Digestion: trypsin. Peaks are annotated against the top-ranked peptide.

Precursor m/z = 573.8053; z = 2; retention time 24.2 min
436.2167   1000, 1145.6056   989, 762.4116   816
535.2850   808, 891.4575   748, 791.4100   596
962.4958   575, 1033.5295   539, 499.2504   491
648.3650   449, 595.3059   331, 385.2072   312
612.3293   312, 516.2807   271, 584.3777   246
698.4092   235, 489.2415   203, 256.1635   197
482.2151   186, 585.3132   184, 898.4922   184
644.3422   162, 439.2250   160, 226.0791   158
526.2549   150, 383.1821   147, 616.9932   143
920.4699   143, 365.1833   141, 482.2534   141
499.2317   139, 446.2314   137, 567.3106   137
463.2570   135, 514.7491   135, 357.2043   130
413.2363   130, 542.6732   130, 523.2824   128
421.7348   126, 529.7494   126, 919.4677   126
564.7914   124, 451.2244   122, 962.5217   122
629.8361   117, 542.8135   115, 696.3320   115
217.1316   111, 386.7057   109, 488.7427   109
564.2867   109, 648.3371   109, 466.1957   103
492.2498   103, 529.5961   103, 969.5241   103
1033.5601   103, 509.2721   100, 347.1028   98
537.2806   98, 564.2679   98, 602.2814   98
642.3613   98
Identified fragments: 365.1833 y(3) +AM[Oxidation]K, 436.2167 y(4) +A, 535.2850 y(5) +V, 648.3650 y(6) +L, 762.4116 y(7) +N, 891.4575 y(8) +E, 446.2314 y(8) 2+, 962.4958 y(9) +A, 1033.5295 y(10) +A, 256.1635 b(3) +LAA, 385.2072 b(4) +E, 499.2504 b(5) +N, 612.3293 b(6) +L, 584.3777 y(6)-CH4SO, 898.4922 y(9)-CH4SO, 482.2151 b(5)-NH3, 595.3059 b(6)-NH3
Candidate sequences:
1. LAAENLVAAM[Oxidation]K (99%)
Mods: oxidation on M10
Theoretical neutral mass: 1145.6114 Da
Share of listed intensity explained: 50%
Bond coverage: 8 of 10
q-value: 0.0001